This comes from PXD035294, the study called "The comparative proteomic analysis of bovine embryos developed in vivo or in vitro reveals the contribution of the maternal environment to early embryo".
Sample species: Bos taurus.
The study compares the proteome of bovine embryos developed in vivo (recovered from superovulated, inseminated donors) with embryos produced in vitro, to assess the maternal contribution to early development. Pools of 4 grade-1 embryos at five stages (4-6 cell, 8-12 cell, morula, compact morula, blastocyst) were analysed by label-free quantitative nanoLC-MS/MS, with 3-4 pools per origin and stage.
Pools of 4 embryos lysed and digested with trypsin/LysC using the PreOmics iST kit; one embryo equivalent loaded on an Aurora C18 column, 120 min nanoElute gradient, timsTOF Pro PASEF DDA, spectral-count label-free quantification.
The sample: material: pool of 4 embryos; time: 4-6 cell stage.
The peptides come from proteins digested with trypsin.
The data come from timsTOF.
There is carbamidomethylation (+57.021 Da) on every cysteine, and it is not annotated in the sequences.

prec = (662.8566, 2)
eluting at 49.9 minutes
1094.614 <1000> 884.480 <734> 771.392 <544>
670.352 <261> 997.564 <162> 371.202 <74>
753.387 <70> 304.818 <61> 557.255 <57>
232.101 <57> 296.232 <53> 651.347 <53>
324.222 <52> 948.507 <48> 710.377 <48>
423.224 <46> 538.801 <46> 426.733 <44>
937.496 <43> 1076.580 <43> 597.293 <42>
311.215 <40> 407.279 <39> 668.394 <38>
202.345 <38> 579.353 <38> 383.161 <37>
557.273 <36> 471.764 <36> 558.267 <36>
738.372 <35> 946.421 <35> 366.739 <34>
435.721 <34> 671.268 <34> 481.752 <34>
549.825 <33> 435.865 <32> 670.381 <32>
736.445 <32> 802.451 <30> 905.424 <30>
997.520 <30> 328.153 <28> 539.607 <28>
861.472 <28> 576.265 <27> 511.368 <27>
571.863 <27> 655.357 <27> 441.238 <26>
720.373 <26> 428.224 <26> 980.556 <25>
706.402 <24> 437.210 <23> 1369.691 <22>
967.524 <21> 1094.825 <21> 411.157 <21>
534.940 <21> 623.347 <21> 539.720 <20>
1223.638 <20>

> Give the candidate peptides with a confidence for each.
TEPIITLEGHSK
Conf.: 0.99

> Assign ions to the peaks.
b3 328.153, y3 371.202, EGHS internal 411.157, b4-H2O 423.224, y4 428.224, LEGH internal 437.210, b4 441.238, y10-H2O²⁺ 538.801, y5 557.273, b6 655.357, y6 670.352, y7-H2O 753.387, y7 771.392, y8 884.480, y9-NH3 980.556, y9 997.564, y10 1094.614

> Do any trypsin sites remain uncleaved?
No.